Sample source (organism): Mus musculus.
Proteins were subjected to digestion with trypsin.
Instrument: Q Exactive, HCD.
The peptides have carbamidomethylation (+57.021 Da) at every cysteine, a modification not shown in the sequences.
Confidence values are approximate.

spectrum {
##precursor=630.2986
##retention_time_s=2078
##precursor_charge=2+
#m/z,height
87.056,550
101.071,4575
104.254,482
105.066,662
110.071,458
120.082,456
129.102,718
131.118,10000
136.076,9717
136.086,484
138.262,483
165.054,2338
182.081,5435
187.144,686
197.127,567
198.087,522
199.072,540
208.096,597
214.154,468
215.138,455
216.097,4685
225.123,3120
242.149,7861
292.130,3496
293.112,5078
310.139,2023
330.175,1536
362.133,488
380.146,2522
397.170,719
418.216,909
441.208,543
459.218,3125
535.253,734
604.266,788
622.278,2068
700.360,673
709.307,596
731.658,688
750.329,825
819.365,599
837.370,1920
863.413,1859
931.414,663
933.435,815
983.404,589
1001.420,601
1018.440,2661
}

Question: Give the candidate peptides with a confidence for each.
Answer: LQSK(+114.04)EYSQY 99%

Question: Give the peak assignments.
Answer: 182.081 (y1), 310.139 (y2), 397.170 (y3), 931.414 (y6), 1018.440 (y7), 242.149 (b2), 700.360 (b5), 292.130 (y2-H2O), 293.112 (y2-NH3), 380.146 (y3-NH3), 1001.420 (y7-NH3), 225.123 (b2-NH3), 933.435 (b7-NH3), 214.154 (a2), 198.087 (internal QS-H2O), 216.097 (internal QS), 330.175 (internal SK(+114.04)), 441.208 (internal SK(+114.04)E-H2O), 459.218 (internal SK(+114.04)E), 535.253 (internal K(+114.04)EY), 622.278 (internal SK(+114.04)EY), 101.071 (Q immonium), 136.076 (Y immonium)